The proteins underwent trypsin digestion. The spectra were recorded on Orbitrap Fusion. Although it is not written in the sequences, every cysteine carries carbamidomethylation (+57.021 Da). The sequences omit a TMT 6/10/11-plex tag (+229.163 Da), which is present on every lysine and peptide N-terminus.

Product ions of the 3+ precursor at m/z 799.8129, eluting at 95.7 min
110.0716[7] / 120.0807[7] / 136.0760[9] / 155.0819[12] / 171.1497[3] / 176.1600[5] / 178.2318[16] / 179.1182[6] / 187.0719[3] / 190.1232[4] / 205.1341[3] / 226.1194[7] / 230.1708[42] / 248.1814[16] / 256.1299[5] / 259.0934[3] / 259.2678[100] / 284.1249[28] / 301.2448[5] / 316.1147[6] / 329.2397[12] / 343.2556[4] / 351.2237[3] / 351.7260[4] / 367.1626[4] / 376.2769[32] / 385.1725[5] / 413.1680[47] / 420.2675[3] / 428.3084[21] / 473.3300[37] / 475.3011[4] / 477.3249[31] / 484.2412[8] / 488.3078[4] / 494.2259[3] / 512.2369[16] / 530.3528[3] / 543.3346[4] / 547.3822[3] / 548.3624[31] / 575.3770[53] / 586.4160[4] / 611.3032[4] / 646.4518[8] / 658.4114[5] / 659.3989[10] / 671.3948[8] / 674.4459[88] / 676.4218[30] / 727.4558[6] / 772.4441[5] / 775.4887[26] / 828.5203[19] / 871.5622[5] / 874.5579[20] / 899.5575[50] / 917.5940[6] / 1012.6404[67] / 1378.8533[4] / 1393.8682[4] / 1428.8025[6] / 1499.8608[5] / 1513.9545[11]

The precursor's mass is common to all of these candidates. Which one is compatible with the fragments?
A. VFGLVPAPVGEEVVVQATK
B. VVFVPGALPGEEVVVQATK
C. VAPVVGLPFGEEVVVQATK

Candidate B. Matched b and y fragment ions: 7 for A, 13 for B and 7 for C.

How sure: 0.99
What each peak is: y1 +K (376.2769) | y2 +T (477.3249) | y3 +A (548.3624) | y4 +Q (676.4218) | y5 +V (775.4887) | y6 +V (874.5579) | b1 +V (329.2397) | b2 +V (428.3084) | b3 +F (575.3770) | b4 +V (674.4459) | b6 +PG (828.5203) | b7 +A (899.5575) | b8 +L (1012.6404) | y3-H2O (530.3528) | y4-H2O (658.4114) | y4-NH3 (659.3989) | a1 (301.2448) | a3 (547.3822) | a4 (646.4518) | a7 (871.5622) | internal PG (155.0819) | internal GE (187.0719) | internal PGA (226.1194) | internal EE (259.0934) | internal PGE (284.1249) | internal GEE (316.1147) | internal PGEE (413.1680) | internal PGEEV (512.2369) | internal PGEEVV (611.3032) | imm. F (120.0807) | whole tag (230.1708)